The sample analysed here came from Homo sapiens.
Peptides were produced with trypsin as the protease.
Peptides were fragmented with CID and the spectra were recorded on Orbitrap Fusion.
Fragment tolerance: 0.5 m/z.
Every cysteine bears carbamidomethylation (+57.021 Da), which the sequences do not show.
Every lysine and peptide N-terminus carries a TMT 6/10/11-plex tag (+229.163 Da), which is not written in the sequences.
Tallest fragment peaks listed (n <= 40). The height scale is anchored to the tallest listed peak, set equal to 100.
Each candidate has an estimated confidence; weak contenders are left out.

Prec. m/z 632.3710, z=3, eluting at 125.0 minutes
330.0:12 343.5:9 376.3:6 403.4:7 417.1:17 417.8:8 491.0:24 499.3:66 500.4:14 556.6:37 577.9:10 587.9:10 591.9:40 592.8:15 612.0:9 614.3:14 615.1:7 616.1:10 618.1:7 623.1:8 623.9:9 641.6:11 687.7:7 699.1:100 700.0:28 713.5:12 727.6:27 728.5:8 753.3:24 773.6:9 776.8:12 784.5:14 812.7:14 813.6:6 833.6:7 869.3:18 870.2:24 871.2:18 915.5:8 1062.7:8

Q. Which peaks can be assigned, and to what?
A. 499.3 -> y5, 614.3 -> y6 +D, 713.5 -> y7 +V, 784.5 -> y8 +A, 915.5 -> y9 +M, 1062.7 -> y10 +F, 833.6 -> b3 +KVF, 491.0 -> b4++ +F, 556.6 -> b5++ +M, 591.9 -> b6++ +A, 641.6 -> b7++ +V, 699.1 -> b8++ +D, 727.6 -> b9++ +G, 812.7 -> b11++ +VA, 500.4 -> y5 M+1

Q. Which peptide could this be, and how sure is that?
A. KVFFMAVDGVAPR
Probability correct: 0.99

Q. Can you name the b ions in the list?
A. b3, b4, b5, b6, b7, b8, b9 and b11.

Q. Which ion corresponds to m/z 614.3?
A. m/z 614.3 corresponds to y6, i.e. the last 6 residues (DGVAPR), charge 1+.

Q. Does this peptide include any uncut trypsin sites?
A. 1, after K1.